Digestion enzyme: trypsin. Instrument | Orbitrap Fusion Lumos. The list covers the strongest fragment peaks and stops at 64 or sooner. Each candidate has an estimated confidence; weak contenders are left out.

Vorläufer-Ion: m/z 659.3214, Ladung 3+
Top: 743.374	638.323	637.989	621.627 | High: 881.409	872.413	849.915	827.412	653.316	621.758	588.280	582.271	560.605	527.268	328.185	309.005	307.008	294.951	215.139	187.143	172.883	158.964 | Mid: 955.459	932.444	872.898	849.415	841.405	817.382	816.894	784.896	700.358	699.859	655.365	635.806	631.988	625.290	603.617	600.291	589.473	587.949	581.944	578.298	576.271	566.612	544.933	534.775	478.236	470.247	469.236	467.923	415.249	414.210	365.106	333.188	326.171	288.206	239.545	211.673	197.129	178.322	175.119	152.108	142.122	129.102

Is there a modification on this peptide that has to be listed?
Affirmative: oxidation on M4.

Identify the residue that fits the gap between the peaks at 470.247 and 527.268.
The interval measures 57.021 and matches glycine (G), residue mass 57.021.

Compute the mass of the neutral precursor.
In daltons, 1974.942, from (m/z − 1.00728) × 3.

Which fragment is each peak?
  175.119 y1 +R
  333.188 y3 +AS
  470.247 y4 +H
  527.268 y5 +G
  655.365 y6 +K
  328.185 y6^2
  827.412 y8 +GD
  414.210 y8^2
  478.236 y9^2 +Q
  534.775 y10^2 +L
  578.298 y11^2 +S
  635.806 y12^2 +D
  699.859 y13^2 +K
  743.374 y14^2 +S
  816.894 y15^2 +M[Oxidation]
  544.933 y15^3
  881.409 y16^2 +E
  621.627 y17^3 +T
  215.139 b2 +LT
  469.236 y9-H2O^2
  784.896 y15-CH4SO^2
  849.415 y16-CH4SO^2
  872.413 y16-H2O^2
  872.898 y16-NH3^2
  197.129 b2-H2O
  326.171 b3-H2O
  187.143 a2
  637.989 precursor-CH4SO^3
  653.316 precursor-H2O^3
  638.323 precursor-CH4SO^3 iso1
  700.358 y13^2 iso1
  849.915 y16-CH4SO^2 iso1

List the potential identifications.
LTEM[Oxidation]SKDSLQGDKGHASR
Conf.: almost certain
Close rivals: none in contention